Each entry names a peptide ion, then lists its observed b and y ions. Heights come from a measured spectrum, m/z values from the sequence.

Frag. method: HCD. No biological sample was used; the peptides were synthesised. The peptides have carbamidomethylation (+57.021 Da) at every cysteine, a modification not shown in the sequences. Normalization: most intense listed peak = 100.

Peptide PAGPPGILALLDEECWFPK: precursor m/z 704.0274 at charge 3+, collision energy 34
147.113 15 y1
169.097 2 b2
226.119 4 b3
244.166 74 y2
323.171 4 b4
391.234 35 y3
420.224 2 b5
477.246 36 b6
577.313 8 y4
590.330 100 b7
703.414 42 b8
737.344 12 y5
774.451 63 b9
866.387 13 y6
887.535 24 b10
995.429 13 y7
1000.619 4 b11
1110.456 35 y8
1115.646 4 b12
1223.540 16 y9
1244.688 2 b13
1336.624 5 y10
1373.731 2 b14
1407.661 3 y11
1520.745 1 y12
1533.762 1 b15

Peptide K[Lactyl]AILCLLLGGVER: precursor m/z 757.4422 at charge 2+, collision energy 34
175.119 18 y1
272.160 78 b2
304.162 4 y2
385.245 100 b3
403.230 1 y3
460.251 9 y4
498.329 9 b4
517.273 50 y5
630.357 42 y6
743.441 44 y7
856.525 42 y8

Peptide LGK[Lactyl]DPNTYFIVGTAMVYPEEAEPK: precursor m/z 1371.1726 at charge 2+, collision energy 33
147.113 8 y1
171.113 3 b2
244.166 30 y2
371.229 21 b3
444.245 9 y4
486.256 19 b4
573.288 14 y5
697.352 4 b6
798.399 7 b7
799.383 100 y7
817.411 5 y15++
961.463 13 b8
962.447 58 y8
1061.515 25 y9
1108.531 13 b9
1192.555 18 y10
1221.615 7 b10
1263.593 14 y11
1364.640 10 y12
1421.662 53 y13
1520.730 29 y14
1633.814 10 y15
1780.883 14 y16
1943.946 6 y17

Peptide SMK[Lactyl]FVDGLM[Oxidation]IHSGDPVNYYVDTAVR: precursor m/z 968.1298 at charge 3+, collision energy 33
175.119 25 y1
219.080 11 b2
274.187 3 y2
333.170 2 b5++
345.224 5 y3
419.194 79 b7++
419.196 79 b3
446.272 52 y4
561.299 11 y5
566.264 8 b4
660.367 16 y6
823.431 24 y7
846.902 19 y15++
903.444 9 y16++
950.465 3 b8
976.962 23 y17++
986.494 18 y8
1062.015 33 y19++
1100.537 27 y9
1119.528 4 y20++
1169.063 13 y21++
1199.605 8 y10
1210.585 15 b10
1242.597 6 y22++
1296.658 100 y11
1411.685 4 y12
1468.707 19 y13
1555.739 34 y14
1692.798 19 y15

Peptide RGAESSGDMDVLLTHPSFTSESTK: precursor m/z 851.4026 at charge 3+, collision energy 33
147.113 25 y1
248.160 8 y2
335.193 12 y3
380.665 4 b8++
414.210 4 b4
492.238 9 y9++
503.698 19 b10++
551.267 4 y5
553.233 21 b11++
560.767 7 y10++
609.775 4 b12++
652.315 9 y6
667.833 5 y12++
716.840 9 b14++
724.375 5 y13++
760.322 22 b8
785.370 7 b15++
886.415 12 y8
983.468 100 y9
1006.389 62 b10
1105.458 50 b11
1109.508 6 b21++
1120.527 18 y10
1153.024 4 b22++
1203.547 5 b23++
1218.542 30 b12
1221.575 24 y11
1331.626 13 b13
1334.659 9 y12
1432.674 17 b14
1569.733 6 b15

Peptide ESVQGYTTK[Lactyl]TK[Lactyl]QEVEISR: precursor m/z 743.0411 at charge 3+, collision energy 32
175.119 100 y1
217.082 18 b2
262.151 97 y2
302.177 22 y5++
375.235 44 y3
444.209 18 b4
504.278 59 y4
530.785 6 y8++
581.309 12 y9++
584.280 1 b10++
603.346 54 y5
664.294 6 b6
681.367 24 y10++
731.891 1 y11++
732.389 57 y6
765.341 3 b7
860.447 84 y7
866.389 14 b8
1060.563 34 y8
1066.505 2 b9
1161.611 42 y9
1361.727 5 y10
1462.775 3 y11